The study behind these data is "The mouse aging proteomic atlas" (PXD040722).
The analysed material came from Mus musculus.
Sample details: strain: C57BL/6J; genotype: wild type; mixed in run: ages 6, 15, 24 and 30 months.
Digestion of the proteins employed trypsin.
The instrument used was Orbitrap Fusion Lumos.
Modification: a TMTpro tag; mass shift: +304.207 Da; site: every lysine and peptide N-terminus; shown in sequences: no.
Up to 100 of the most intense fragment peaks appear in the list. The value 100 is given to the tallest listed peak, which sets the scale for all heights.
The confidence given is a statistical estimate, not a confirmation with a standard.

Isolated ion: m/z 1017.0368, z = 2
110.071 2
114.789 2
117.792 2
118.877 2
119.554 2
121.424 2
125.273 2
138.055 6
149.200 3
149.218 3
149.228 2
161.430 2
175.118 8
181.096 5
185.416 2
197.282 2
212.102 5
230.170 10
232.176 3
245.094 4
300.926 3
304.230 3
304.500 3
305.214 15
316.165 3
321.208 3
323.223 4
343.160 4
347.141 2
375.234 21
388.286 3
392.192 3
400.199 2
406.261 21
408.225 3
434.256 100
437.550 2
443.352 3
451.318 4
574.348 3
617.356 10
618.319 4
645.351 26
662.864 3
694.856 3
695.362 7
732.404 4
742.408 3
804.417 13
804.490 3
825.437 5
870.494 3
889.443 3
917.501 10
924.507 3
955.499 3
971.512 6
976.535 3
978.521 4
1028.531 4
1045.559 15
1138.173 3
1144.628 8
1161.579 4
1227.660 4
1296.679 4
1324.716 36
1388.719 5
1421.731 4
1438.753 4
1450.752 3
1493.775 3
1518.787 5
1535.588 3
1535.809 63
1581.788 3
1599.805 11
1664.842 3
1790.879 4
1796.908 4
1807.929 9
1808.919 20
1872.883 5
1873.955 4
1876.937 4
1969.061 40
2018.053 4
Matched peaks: 175.118 (y1), 212.102 (internal-PN), 245.094 (internal-PM[Oxidation]), 305.214 (intact tag), 343.160 (internal-VQD), 375.234 (y3), 406.261 (a1), 434.256 (b1), 617.356 (a3), 618.319 (y5), 645.351 (b3), 662.864 (y12-CH4SO 2+), 694.856 (y12 2+), 742.408 (b4), 804.417 (y7), 825.437 (b5-CH4SO), 889.443 (b5), 917.501 (y8), 924.507 (b6-CH4SO), 1028.531 (y9-NH3), 1045.559 (y9), 1144.628 (y10), 1227.660 (y11-CH4SO), 1324.716 (y12-CH4SO), 1388.719 (y12), 1438.753 (y13-CH4SO), 1535.809 (y14-CH4SO), 1581.788 (y14-H2O), 1599.805 (y14)
Best candidate: EPNPM[Oxidation]VQLSVQDVTR
Probability: 99%
Other possibilities: none
Molecular formula: C80[13C]7H146N22[15N]2O29S
Calculated mass: 2032.0584 Da
Precursor error: +0.3 ppm
Intensity explained: 62%
Bonds covered: 10 of 14
Measured neutral mass: 2032.059 Da
Order taken from the database: P2-N3, S9-V10, Q11-D12, V13-T14